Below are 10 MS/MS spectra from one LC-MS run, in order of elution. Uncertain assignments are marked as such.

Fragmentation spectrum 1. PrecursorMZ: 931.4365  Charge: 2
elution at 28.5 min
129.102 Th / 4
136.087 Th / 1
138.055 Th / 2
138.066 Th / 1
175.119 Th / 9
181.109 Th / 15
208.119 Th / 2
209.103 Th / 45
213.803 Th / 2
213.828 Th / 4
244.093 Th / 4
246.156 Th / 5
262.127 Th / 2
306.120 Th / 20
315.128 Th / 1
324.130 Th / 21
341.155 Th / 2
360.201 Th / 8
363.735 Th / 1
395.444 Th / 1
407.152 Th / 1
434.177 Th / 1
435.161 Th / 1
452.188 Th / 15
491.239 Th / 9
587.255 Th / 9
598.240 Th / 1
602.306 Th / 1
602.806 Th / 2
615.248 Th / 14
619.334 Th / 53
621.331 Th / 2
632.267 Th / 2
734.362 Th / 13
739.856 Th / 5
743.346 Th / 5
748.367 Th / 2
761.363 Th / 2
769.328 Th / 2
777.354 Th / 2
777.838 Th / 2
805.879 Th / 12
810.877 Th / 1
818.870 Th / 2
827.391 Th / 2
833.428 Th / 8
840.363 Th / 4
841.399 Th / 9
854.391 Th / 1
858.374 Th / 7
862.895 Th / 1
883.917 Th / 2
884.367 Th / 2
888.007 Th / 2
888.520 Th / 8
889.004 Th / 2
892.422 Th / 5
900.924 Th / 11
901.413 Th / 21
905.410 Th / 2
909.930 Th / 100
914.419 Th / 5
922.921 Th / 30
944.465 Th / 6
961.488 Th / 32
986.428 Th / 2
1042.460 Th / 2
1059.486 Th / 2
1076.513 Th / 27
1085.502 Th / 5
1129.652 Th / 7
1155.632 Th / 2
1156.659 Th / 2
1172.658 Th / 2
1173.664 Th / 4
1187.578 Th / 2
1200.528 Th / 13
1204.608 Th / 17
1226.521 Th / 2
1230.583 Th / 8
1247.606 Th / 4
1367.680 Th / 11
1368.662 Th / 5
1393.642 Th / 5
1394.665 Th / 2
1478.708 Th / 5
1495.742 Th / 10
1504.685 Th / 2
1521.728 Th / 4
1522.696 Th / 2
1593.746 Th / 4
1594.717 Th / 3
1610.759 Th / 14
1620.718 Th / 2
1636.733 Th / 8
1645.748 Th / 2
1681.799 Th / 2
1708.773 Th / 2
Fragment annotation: none made
Possible peptides: no peptide assigned

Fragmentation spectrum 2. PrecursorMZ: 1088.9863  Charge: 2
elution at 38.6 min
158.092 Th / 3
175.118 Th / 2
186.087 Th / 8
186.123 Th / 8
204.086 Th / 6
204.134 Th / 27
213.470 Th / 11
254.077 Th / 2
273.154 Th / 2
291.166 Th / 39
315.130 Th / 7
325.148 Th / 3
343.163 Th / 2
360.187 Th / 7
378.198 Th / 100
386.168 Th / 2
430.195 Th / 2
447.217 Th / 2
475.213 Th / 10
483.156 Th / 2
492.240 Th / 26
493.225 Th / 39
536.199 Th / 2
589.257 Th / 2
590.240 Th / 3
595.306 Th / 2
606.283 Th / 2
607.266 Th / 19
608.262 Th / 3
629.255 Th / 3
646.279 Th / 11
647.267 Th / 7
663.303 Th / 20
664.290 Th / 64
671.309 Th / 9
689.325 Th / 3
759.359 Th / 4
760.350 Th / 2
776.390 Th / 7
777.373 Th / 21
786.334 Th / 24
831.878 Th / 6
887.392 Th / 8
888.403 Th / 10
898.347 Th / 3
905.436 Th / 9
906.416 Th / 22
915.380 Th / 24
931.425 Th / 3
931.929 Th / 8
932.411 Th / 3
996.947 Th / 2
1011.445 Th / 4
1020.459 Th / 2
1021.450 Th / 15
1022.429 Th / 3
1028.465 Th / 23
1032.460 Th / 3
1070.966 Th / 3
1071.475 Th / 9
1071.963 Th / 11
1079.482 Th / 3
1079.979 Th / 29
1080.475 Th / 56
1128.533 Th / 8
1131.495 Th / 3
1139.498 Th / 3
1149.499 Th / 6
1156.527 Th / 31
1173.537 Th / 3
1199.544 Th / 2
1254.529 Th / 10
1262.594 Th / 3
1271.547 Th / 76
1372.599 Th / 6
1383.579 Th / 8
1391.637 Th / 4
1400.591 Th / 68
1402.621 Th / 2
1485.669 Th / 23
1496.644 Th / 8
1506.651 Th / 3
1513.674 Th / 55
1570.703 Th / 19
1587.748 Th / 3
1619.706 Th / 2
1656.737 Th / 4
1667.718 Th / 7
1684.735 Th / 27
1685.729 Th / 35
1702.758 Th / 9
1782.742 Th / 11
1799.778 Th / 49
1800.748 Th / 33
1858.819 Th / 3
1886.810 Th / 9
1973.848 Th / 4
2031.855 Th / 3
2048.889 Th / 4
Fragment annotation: {"204.134": "y2", "291.166": "y3", "378.198": "y4", "493.225": "y5", "607.266": "y6", "664.290": "y7", "777.373": "y8", "906.416": "y9", "1021.450": "y10", "1149.499": "y11", "1262.594": "y12", "1391.637": "y13", "1506.651": "y14", "831.878": "y15(2+)", "931.929": "y17(2+)", "186.087": "b2", "315.130": "b3", "386.168": "b4", "671.309": "b6", "786.334": "b7", "915.380": "b8", "1028.465": "b9", "1156.527": "b10", "1271.547": "b11", "1400.591": "b12", "1513.674": "b13", "1570.703": "b14", "1684.735": "b15", "1799.778": "b16", "1886.810": "b17", "1973.848": "b18", "186.123": "y2-18", "273.154": "y3-18", "360.187": "y4-18", "475.213": "y5-18", "589.257": "y6-18", "590.240": "y6-17", "646.279": "y7-18", "647.267": "y7-17", "759.359": "y8-18", "760.350": "y8-17", "888.403": "y9-18", "1131.495": "y11-18", "887.392": "y16-18(2+)", "898.347": "b8-17", "1011.445": "b9-17", "1139.498": "b10-17", "1254.529": "b11-17", "1383.579": "b12-17", "1496.644": "b13-17", "1667.718": "b15-17", "1782.742": "b16-17", "158.092": "a2", "1128.533": "a10", "1372.599": "a12", "1656.737": "a15", "1079.979": "p-18(2+)", "1080.475": "p-17(2+)", "1685.729": "b15+i"}
Possible peptides:
#1 NAEAERDELQDEIGNN[Deamidated]SSGK (prob. 0.90)
#2 NAEAERDELQDEIGN[Deamidated]NSSGK (prob. 0.10)
The doubt is over which residue is modified.
Modified residues: deamidation on N16
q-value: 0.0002
Source protein: Myosin motor domain-containing protein (DPMN_026642, A0A9D4RDQ0)
Residues the ladder does not order: N1-A2, G19-K20

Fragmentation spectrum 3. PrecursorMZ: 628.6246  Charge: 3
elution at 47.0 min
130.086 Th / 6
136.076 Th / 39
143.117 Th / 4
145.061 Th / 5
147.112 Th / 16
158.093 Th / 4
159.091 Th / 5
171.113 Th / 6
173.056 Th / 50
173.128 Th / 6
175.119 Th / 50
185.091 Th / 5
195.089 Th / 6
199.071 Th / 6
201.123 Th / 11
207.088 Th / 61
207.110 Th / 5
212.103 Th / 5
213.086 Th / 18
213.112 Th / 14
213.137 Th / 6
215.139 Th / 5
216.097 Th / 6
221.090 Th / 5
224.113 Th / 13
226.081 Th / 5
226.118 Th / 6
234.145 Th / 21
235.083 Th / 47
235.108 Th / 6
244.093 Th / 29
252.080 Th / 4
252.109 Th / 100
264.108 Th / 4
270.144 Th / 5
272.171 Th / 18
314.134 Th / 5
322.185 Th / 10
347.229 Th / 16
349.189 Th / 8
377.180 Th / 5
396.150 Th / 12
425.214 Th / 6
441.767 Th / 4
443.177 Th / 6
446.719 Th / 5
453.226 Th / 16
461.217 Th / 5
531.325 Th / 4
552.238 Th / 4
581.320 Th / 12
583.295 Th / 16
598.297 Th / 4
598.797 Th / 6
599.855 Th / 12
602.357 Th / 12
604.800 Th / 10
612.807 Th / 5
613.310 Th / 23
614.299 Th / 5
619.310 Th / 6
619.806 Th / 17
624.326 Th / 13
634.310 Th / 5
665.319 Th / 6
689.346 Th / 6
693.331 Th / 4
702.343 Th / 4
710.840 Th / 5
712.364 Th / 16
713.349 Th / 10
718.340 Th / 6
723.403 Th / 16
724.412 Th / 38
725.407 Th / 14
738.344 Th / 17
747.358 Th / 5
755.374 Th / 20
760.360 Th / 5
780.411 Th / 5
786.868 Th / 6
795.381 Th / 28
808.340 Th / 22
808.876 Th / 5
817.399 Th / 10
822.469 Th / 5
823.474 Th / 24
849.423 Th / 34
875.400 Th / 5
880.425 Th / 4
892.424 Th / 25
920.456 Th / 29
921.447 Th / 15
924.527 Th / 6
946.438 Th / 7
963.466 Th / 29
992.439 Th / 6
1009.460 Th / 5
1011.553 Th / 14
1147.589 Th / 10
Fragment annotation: {"175.119": "y1", "322.185": "y2", "453.226": "y3", "624.326": "y4", "755.374": "y5", "892.424": "y6", "446.719": "y6(2+)", "963.466": "y7", "710.840": "y11(2+)", "252.109": "b2", "992.439": "b9", "158.093": "y1-17", "738.344": "y5-17", "875.400": "y6-17", "946.438": "y7-17", "235.083": "b2-17", "396.150": "b7-17(2+)", "224.113": "a2", "314.134": "int(PDT)", "443.177": "int(PDTE)"}
Possible peptides:
#1 HNPDTENLAHMK[Carbamyl]MFR (prob. 0.85)
Modified residues: carbamylation on K12
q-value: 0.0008
Source protein: Endoplasmic reticulum transmembrane protein (DPMN_005092, A0A9D4MSU0)
Residues the ladder does not order: H1-N2, P3-D4, T5-L8

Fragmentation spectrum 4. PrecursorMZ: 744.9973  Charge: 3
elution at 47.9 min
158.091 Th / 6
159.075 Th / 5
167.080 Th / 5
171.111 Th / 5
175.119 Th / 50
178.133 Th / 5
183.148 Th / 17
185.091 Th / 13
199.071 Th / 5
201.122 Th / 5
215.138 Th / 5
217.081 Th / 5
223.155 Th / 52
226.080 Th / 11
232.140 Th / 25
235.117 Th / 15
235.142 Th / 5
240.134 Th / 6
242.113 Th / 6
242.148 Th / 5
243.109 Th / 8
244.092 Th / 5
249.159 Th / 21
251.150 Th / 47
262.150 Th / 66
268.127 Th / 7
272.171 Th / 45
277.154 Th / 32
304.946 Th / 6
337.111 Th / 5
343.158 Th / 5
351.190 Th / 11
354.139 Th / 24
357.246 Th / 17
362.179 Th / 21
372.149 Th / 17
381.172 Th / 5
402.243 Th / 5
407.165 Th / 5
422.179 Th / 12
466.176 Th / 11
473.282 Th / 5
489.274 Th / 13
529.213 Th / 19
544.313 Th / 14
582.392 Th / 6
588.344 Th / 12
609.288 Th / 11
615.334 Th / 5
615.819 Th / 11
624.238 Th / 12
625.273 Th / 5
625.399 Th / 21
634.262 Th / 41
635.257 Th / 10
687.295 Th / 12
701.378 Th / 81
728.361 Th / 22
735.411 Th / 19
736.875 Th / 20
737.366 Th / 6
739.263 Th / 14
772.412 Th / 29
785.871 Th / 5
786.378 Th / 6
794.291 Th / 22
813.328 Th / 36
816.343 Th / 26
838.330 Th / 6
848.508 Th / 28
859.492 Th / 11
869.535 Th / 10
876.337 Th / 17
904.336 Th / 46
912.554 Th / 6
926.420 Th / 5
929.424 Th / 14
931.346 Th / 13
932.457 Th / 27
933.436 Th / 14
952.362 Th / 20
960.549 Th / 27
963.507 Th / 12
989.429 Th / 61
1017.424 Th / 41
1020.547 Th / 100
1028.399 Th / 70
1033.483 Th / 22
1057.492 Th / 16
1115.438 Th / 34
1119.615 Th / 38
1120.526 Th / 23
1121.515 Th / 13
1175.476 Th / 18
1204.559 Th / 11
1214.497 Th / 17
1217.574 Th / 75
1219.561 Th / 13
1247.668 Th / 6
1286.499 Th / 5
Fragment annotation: {"175.119": "y1", "262.150": "y2", "634.262": "y5", "794.291": "y6", "931.346": "y7", "466.176": "y7(2+)", "1028.399": "y8", "1175.476": "y9", "251.150": "b2", "816.343": "b7", "929.424": "b8", "1057.492": "b9", "1204.559": "b10", "158.091": "y1-17", "1286.499": "y10-17", "362.179": "b3-18", "223.155": "a2"}
Possible peptides:
#1 HLEGYSEIQFPHC[Carbamidomethyl]PC[Carbamidomethyl]DSR as its M+1 isotope (prob. 0.99)
Modified residues: carbamidomethylation on C13 and carbamidomethylation on C15
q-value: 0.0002
Source protein: Sorting nexin-27 (DPMN_110973, A0A9D4KD14)
Residues the ladder does not order: H1-L2, E3-E7, P14-D16

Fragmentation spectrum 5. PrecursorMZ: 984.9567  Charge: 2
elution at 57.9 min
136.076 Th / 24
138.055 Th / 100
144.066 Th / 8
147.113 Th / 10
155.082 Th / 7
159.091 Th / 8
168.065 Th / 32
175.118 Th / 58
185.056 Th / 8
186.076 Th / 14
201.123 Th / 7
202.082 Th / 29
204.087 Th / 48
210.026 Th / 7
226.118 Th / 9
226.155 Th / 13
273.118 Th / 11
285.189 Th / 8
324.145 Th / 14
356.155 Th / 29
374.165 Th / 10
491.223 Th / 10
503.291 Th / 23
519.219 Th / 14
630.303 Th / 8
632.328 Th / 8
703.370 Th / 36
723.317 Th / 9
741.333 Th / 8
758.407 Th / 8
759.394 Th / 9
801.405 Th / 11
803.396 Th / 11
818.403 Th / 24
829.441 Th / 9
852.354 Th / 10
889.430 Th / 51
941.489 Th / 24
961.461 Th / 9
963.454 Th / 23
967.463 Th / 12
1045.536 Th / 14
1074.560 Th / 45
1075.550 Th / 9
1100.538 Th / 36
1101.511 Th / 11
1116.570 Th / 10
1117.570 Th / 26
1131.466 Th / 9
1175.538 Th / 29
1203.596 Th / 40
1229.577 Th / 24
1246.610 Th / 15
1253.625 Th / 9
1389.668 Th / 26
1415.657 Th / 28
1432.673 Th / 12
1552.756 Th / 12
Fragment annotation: {"175.118": "y1", "503.291": "y4", "632.328": "y5", "703.370": "y6", "818.403": "y7", "889.430": "y8", "1117.570": "y10", "1246.610": "y11", "1432.673": "y12", "202.082": "b2", "273.118": "b3", "374.165": "b4", "723.317": "b6", "852.354": "b7", "1100.538": "y10-17", "1229.577": "y11-17", "1415.657": "y12-17", "185.056": "b2-17", "356.155": "b4-18", "519.219": "b5-18", "201.123": "int(SL)", "136.076": "Imm-Y", "159.091": "Imm-W"}
Possible peptides:
#1 NSATYWEGK[Carbamyl]ADAESLQR (prob. 0.85)
Modified residues: carbamylation on K9
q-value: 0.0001
Source protein: threonine--tRNA ligase (DPMN_048285, A0A9D4DAY6)
Residues the ladder does not order: N1-S2, G8-K9, S14-Q16

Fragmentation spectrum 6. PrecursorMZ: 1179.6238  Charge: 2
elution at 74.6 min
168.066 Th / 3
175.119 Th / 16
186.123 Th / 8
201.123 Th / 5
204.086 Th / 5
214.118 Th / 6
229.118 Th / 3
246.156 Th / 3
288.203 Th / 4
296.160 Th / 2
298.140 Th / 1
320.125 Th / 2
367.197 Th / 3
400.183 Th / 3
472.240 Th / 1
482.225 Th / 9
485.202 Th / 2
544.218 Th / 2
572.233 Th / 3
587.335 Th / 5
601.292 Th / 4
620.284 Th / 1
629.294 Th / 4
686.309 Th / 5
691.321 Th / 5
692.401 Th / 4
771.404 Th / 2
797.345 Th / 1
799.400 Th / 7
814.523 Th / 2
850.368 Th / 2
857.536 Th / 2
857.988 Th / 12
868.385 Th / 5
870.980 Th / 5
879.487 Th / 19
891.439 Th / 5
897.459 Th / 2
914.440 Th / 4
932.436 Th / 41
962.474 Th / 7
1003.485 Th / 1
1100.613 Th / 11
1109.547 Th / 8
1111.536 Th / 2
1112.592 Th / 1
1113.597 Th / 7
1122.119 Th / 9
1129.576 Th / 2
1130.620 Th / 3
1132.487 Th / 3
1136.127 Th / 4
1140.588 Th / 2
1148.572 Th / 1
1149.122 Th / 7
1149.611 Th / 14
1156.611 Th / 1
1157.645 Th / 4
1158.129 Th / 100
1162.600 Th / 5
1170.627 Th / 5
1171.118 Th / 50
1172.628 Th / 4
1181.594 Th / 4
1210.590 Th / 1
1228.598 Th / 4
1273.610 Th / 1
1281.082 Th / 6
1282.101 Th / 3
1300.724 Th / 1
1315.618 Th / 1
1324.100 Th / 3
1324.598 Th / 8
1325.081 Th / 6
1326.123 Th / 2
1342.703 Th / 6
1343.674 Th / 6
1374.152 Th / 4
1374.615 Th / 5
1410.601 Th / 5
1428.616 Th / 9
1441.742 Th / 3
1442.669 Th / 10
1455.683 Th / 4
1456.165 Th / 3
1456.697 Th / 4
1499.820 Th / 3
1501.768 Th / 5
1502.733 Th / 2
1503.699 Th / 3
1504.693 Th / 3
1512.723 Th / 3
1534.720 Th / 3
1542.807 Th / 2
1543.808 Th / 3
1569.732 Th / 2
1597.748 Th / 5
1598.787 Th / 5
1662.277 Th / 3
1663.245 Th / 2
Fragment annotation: none made
Possible peptides: not identified

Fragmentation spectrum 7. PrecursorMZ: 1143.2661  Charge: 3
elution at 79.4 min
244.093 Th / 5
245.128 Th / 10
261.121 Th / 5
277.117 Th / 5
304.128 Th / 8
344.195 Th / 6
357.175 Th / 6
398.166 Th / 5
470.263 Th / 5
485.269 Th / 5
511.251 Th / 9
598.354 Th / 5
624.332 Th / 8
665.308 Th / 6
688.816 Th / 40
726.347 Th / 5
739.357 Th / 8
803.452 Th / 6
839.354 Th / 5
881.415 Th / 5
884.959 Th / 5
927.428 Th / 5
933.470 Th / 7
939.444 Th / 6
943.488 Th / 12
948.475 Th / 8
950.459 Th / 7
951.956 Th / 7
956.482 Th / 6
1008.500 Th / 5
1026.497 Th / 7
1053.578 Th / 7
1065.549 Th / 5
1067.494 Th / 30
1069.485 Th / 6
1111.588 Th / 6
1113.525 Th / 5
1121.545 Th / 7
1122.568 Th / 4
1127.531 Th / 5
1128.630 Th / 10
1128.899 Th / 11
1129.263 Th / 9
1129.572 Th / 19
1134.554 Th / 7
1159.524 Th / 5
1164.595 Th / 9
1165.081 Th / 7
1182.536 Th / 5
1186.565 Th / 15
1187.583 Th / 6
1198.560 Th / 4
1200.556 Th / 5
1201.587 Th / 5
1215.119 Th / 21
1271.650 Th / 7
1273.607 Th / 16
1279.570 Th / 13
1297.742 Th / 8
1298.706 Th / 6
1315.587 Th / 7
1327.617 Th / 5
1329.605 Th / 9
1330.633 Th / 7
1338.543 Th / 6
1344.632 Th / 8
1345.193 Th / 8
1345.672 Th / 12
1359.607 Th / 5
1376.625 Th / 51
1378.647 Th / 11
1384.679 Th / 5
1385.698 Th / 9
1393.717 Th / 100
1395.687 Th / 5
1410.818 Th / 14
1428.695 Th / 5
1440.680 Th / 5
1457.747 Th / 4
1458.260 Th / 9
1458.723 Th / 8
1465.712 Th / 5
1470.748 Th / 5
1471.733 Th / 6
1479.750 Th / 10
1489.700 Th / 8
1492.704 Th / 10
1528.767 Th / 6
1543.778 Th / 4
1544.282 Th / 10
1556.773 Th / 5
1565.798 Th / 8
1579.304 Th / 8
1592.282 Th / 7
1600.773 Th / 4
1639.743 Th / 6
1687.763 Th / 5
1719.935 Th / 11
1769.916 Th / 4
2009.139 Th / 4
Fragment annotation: none made
Possible peptides: not identified

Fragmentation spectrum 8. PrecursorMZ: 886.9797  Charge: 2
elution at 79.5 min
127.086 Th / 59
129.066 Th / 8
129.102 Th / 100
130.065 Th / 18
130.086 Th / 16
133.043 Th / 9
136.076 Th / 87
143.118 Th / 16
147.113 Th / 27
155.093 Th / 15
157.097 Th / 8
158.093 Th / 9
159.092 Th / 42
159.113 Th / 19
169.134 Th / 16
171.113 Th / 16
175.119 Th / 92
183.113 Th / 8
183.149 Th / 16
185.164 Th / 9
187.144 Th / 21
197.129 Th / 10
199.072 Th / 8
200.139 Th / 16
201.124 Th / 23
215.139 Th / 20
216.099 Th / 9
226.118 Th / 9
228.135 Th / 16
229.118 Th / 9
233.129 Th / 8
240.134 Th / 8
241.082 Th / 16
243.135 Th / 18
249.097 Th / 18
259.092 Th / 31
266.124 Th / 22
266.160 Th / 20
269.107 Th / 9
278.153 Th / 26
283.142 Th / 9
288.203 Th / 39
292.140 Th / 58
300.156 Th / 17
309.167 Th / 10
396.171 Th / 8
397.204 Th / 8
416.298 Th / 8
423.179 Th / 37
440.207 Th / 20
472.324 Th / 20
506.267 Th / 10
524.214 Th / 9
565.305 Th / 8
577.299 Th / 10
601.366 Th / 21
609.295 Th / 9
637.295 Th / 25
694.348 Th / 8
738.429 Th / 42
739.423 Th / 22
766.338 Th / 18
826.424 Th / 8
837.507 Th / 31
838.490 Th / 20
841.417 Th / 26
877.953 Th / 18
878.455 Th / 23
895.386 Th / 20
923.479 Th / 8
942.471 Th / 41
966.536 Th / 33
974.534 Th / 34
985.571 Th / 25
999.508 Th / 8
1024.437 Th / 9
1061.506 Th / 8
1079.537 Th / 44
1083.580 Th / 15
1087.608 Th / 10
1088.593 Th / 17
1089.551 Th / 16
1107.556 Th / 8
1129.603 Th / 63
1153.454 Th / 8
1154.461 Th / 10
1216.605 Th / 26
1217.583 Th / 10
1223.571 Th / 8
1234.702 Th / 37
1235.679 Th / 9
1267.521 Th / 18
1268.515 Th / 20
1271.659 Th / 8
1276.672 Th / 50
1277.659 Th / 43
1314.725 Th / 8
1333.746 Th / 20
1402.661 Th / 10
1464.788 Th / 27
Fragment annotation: {"147.113": "y1", "278.153": "y2", "506.267": "y4", "577.299": "y5", "974.534": "y10", "1087.608": "y11", "1234.702": "y12", "1333.746": "y13", "1464.788": "y14", "309.167": "b2", "440.207": "b3", "1083.580": "b10", "129.102": "y1-18", "130.086": "y1-17", "292.140": "b2-17", "423.179": "b3-17", "878.455": "p-17(2+)"}
Possible peptides:
#1 K[Carbamyl]HMVFLGGAVLADIMK (prob. 0.90)
Modified residues: carbamylation on K1
Source protein: Actin-related protein 2 (DPMN_071390, A0A9D3Z2V3)
Residues the ladder does not order: K1-H2, G7-V10, D13-I14

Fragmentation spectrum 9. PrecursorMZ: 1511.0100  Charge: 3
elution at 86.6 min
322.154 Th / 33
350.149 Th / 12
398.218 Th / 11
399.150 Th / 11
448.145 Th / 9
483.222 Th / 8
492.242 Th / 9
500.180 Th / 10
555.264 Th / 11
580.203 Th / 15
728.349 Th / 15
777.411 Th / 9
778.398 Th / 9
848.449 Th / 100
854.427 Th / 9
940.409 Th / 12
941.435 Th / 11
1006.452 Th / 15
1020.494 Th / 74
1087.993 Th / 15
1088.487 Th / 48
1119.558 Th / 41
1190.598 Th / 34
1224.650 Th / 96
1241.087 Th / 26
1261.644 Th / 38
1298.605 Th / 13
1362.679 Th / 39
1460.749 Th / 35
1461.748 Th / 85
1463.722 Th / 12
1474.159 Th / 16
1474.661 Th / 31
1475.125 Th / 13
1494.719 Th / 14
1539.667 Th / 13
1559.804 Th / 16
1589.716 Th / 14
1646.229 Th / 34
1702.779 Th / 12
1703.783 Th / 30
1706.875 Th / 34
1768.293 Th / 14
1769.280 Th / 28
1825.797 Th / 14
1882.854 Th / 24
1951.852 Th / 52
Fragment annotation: {"492.242": "y4", "777.411": "y7", "848.449": "y8", "1020.494": "y10", "1119.558": "y11", "1190.598": "y12", "1261.644": "y13", "1362.679": "y14", "1461.748": "y15", "1241.087": "y23(2+)", "1298.605": "y24(2+)", "1474.159": "y27(2+)", "1646.229": "y30(2+)", "1702.779": "y31(2+)", "1768.293": "y32(2+)", "1825.797": "y33(2+)", "350.149": "b2", "580.203": "b4", "322.154": "a2", "1474.661": "y27(2+)+i"}
Possible peptides:
#1 WYDDSVIDMLNTESYTDENRDEFNDVTAAVGDATAITESR as its M+2 isotope (prob. 0.90)
Modified residues: none
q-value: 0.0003
Source protein: Caspase family p20 domain-containing protein (DPMN_015866, A0A9D4NDG6)
Residues the ladder does not order: W1-Y2, S5-I7, N11-E13, S14-T16, E18-D25, G31-D32, T34-I36, T37-R40

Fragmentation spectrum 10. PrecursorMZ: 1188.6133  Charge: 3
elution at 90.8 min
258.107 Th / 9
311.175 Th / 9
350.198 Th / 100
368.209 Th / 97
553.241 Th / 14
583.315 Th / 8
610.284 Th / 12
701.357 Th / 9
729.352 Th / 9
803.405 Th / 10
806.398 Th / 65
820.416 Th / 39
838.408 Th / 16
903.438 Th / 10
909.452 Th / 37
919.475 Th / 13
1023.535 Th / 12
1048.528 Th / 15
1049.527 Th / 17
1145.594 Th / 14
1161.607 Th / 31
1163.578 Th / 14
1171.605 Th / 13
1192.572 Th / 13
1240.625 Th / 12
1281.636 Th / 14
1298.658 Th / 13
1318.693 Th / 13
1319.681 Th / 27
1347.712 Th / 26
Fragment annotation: {"610.284": "y5", "806.398": "y7", "919.475": "y8", "1048.528": "y9", "1161.607": "y10", "1347.712": "y24(2+)", "729.352": "b13(2+)", "1145.594": "b20(2+)", "1049.527": "y9+i"}
Possible peptides:
#1 DLRDELKSEISGNFLN[Deamidated]LC[Carbamidomethyl]LALLEIPVNYDAK (prob. 0.35)
#2 DLRDELKSEISGN[Deamidated]FLNLC[Carbamidomethyl]LALLEIPVNYDAK (prob. 0.35)
The doubt is over which residue is modified.

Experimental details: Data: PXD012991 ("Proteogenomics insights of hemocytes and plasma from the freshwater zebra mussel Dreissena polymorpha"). Origin (species): Dreissena polymorpha. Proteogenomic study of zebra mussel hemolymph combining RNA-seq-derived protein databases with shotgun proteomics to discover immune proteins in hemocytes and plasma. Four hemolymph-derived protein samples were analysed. The digest was prepared with trypsin. For these measurements the instrument was Q Exactive.